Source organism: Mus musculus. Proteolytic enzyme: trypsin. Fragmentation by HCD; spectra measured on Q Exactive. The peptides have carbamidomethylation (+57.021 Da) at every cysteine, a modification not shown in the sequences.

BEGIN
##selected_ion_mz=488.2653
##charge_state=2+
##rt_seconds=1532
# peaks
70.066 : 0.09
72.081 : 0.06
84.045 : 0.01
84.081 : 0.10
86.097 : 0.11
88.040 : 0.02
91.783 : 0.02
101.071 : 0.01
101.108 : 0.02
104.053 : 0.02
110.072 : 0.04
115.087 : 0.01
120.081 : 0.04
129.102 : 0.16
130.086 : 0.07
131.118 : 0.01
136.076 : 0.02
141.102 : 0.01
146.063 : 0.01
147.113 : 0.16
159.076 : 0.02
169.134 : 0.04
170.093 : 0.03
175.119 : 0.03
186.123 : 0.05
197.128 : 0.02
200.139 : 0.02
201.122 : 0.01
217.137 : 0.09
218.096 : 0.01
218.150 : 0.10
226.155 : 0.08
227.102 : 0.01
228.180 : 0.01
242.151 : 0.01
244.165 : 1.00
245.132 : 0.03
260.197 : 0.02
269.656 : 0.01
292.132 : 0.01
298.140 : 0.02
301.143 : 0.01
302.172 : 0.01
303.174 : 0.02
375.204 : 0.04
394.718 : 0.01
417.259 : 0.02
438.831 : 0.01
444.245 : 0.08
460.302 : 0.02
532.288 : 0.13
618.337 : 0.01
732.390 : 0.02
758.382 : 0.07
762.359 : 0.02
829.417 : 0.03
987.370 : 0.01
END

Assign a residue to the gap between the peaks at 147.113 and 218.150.
Gap 71.037: alanine (A), residue mass 71.037.

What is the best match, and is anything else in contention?
FLRDPEAK (fairly high)

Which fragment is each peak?
147.11: y1 +K; 218.15: y2 +A; 444.25: y4 +PE; 417.26: b3 +FLR; 532.29: b4 +D; 758.38: b6 +PE; 829.42: b7 +A; 129.10: y1-H2O; 130.09: y1-NH3; 200.14: y2-H2O; 201.12: y2-NH3; 298.14: internal PEA; 70.07: imm(P); 84.05: imm(E-H2O); 84.08: imm(K-NH3); 86.10: imm(L/I); 88.04: imm(D); 101.11: imm(K); 120.08: imm(F)

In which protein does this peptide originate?
Tubby-related protein 1 (Tulp1, Q9Z273), residues 86 to 93.

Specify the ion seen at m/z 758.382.
m/z: 758.382 | Ion: b6 | Description: the first 6 residues (FLRDPE), charge 1+